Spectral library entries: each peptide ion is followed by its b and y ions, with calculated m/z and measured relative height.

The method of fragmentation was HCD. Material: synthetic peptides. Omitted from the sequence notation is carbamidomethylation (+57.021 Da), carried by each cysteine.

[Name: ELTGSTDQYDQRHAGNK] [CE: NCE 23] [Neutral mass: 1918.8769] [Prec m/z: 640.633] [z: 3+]
m/z  relative abundance (%)  Annotation
243.134  13.0  b2
344.182  2.0  b3
405.720  4.0  y7^2+
463.234  1.0  y8^2+
544.765  3.0  y9^2+
608.794  6.0  y10^2+
666.308  10.0  y11^2+
716.832  23.0  y12^2+
760.348  20.0  y13^2+
788.859  51.0  y14^2+
830.372  4.0  b15^2+
839.382  100.0  y15^2+
887.393  1.0  b16^2+
895.924  2.0  y16^2+

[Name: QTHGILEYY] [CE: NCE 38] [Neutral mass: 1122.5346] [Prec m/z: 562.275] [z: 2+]
m/z  relative abundance (%)  Annotation
182.081  100.0  y1
345.145  19.0  y2
367.172  9.0  b3
424.194  21.0  b4
537.278  26.0  b5
650.362  19.0  b6
700.355  3.0  y5
779.405  20.0  b7
942.468  4.0  b8

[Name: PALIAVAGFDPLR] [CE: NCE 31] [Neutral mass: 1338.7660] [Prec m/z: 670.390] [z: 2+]
m/z  relative abundance (%)  Annotation
169.097  61.0  b2
175.119  5.0  y1
282.181  100.0  b3
385.256  64.0  y3
395.265  29.0  b4
466.302  43.0  b5
500.283  5.0  y4
565.371  15.0  b6
636.408  7.0  b7
647.351  6.0  y5
704.373  49.0  y6
775.410  68.0  y7
874.478  54.0  y8
945.515  94.0  y9
955.525  3.0  b10
1058.599  36.0  y10
1171.683  18.0  y11
1242.720  7.0  y12

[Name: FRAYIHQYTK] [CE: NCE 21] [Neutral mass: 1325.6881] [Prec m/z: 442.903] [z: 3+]
m/z  relative abundance (%)  Annotation
147.113  45.0  y1
248.160  6.0  y2
338.674  58.0  y5^2+
394.714  83.0  b6^2+
395.216  28.0  y6^2+
411.224  22.0  y3
458.743  74.0  b7^2+
512.267  9.0  y8^2+
538.277  36.0  b4
539.282  74.0  y4
540.275  68.0  b8^2+
590.799  100.0  b9^2+
651.361  79.0  b5
676.341  41.0  y5
788.420  20.0  b6
789.425  6.0  y6

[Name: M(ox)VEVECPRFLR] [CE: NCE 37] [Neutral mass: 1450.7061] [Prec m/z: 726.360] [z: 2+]
m/z  relative abundance (%)  Annotation
175.119  100.0  y1
247.111  24.0  b2
288.203  11.0  y2
344.716  16.0  y5^2+
376.154  26.0  b3
424.732  72.0  y6^2+
435.271  22.0  y3
475.222  4.0  b4
489.253  9.0  y7^2+
538.787  76.0  y8^2+
603.308  25.0  y9^2+
652.843  45.0  y10^2+
688.425  13.0  y5
848.456  10.0  y6
977.499  12.0  y7
1076.567  9.0  y8
1205.609  15.0  y9
1277.602  3.0  b10

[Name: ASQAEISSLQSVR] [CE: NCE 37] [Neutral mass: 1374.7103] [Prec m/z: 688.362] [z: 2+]
m/z  relative abundance (%)  Annotation
159.076  7.0  b2
175.119  21.0  y1
274.187  5.0  y2
287.135  24.0  b3
358.172  15.0  b4
361.219  13.0  y3
487.215  8.0  b5
489.278  13.0  y4
602.362  10.0  y5
689.394  28.0  y6
776.426  100.0  y7
889.510  63.0  y8
1018.553  50.0  y9
1089.590  45.0  y10
1201.606  2.0  b12
1217.648  2.0  y11

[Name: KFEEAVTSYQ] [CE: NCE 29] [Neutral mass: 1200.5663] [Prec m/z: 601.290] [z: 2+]
m/z  relative abundance (%)  Annotation
147.076  100.0  y1
276.171  2.0  b2
310.140  42.0  y2
352.684  2.0  b6^2+
397.172  6.0  y3
403.208  1.0  b7^2+
405.213  4.0  b3
498.219  12.0  y4
534.256  4.0  b4
597.288  3.0  y5
605.293  12.0  b5
704.361  26.0  b6
805.409  10.0  b7
892.441  22.0  b8
1055.504  18.0  b9

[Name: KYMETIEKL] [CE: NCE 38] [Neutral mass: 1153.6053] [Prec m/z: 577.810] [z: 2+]
m/z  relative abundance (%)  Annotation
132.102  17.6  y1
260.197  100.0  y2
292.166  23.5  b2
389.239  35.3  y3
423.206  17.6  b3
502.324  11.8  y4
552.249  17.6  b4
603.371  17.6  y5
653.296  29.4  b5
732.414  11.8  y6
766.380  29.4  b6
863.454  29.4  y7
895.423  11.8  b7
1026.518  17.6  y8

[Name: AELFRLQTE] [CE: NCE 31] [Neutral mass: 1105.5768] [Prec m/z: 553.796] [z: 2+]
m/z  relative abundance (%)  Annotation
148.060  42.0  y1
201.087  89.0  b2
249.108  56.0  y2
314.171  16.0  b3
377.167  3.0  y3
429.745  3.0  b7^2+
453.756  8.0  y7^2+
480.269  3.0  b8^2+
490.251  2.0  y4
617.341  15.0  b5
646.352  29.0  y5
730.425  12.0  b6
793.420  71.0  y6
858.483  48.0  b7
906.504  100.0  y7
959.531  10.0  b8
1035.547  3.0  y8

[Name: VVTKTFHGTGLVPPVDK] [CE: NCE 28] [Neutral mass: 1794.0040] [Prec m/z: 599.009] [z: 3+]
m/z  relative abundance (%)  Annotation
147.113  11.1  y1
199.144  29.6  b2
262.140  13.0  y2
278.160  7.4  y5^2+
300.192  3.7  b3
407.235  5.6  b7^2+
435.745  5.6  b8^2+
458.261  13.0  y4
486.269  7.4  b9^2+
514.780  9.3  b10^2+
555.314  100.0  y5
560.311  9.3  y11^2+
571.322  14.8  b11^2+
620.856  13.0  b12^2+
654.382  13.0  y6
669.382  3.7  b13^2+
684.370  9.3  y13^2+
748.417  9.3  y14^2+
767.466  3.7  y7
798.941  62.9  y15^2+
824.488  11.1  y8
824.956  1.9  b16^2+
848.475  7.4  y16^2+
925.535  5.6  y9
982.557  11.1  y10
1141.636  5.6  b11
1240.705  7.4  b12

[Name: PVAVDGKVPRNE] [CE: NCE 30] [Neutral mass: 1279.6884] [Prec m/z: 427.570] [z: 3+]
m/z  relative abundance (%)  Annotation
148.060  6.0  y1
197.128  17.0  b2
258.132  7.0  y4^2+
268.166  12.0  b3
307.666  2.0  y5^2+
334.192  3.0  b7^2+
367.234  6.0  b4
371.714  2.0  y6^2+
383.727  3.0  b8^2+
400.225  15.0  y7^2+
418.204  2.0  y3
457.738  10.0  y8^2+
482.261  10.0  b5
507.272  8.0  y9^2+
515.257  100.0  y4
539.282  2.0  b6
542.791  27.0  y10^2+
592.325  14.0  y11^2+
614.326  25.0  y5
667.377  4.0  b7
742.421  2.0  y6
799.442  5.0  y7
914.469  8.0  y8
1013.537  1.0  y9

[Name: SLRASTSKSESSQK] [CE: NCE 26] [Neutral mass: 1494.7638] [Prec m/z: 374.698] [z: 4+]
m/z  relative abundance (%)  Annotation
147.113  16.0  y1
179.116  9.0  b3^2+
201.123  6.0  b2
258.150  9.0  b5^2+
275.171  4.0  y2
357.224  14.0  b3
362.203  9.0  y3
397.206  10.0  y7^2+
416.238  7.0  b8^2+
428.262  11.0  b4
432.557  97.0  y12^3+
440.722  28.0  y8^2+
449.235  20.0  y4
470.251  100.0  y13^3+
491.246  33.0  y9^2+
515.294  11.0  b5
524.275  5.0  b10^2+
534.762  14.0  y10^2+
578.278  8.0  y5
616.341  10.0  b6
665.310  43.0  y6
793.405  5.0  y7

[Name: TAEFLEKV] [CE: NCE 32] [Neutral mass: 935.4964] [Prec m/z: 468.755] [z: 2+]
m/z  relative abundance (%)  Annotation
118.086  13.0  y1
173.092  100.0  b2
246.181  65.0  y2
302.135  22.0  b3
375.224  32.0  y3
449.203  6.0  b4
488.308  27.0  y4
562.287  4.0  b5
635.376  42.0  y5
764.419  49.0  y6
835.456  20.0  y7